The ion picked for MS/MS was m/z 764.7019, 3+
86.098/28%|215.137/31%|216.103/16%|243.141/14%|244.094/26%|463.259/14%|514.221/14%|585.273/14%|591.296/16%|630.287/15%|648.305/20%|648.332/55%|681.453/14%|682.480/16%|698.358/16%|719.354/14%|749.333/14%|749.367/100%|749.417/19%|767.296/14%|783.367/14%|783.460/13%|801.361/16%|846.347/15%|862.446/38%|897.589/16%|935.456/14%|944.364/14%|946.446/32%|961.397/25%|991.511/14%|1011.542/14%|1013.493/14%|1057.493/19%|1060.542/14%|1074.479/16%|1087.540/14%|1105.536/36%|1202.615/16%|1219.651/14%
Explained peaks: y5 = 591.296 | y6 +G = 648.332 | y7 +T = 749.367 | y8 +I = 862.446 | y9 +E = 991.511 | y10 +N = 1105.536 | b7 = 801.361 | b8 +C(cam) = 961.397 | b9 +I = 1074.479 | y10-18 = 1087.540 | b7-18 = 783.367 | b8-17 = 944.364 | a2 = 215.137 | internal-NE = 244.094 | imm L/I = 86.098
Ranked matches:
* EIVNSEEC(cam)IINEITGEESVK (probable, 90%)
Calculated monoisotopic mass: 2291.0839 Da; Precursor mass error: -0.0 ppm; Matched intensity: 53%; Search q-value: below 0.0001; Organism: Homo sapiens; Neutral mass: 2291.084 Da; Residues whose order the peaks leave open: E1-E7, E16-K20

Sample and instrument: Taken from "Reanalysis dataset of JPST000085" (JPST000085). The sample originates from Homo sapiens. iPSC (585A1) protein digest analysed without prefractionation on a 2-m monolithic silica C18 capillary column, TripleTOF 5600; searched with ProteinPilot, X!Tandem and Comet against UniProt/Swiss-Prot human, 1% FDR. Digestion was done with trypsin. The instrument was TripleTOF 5600.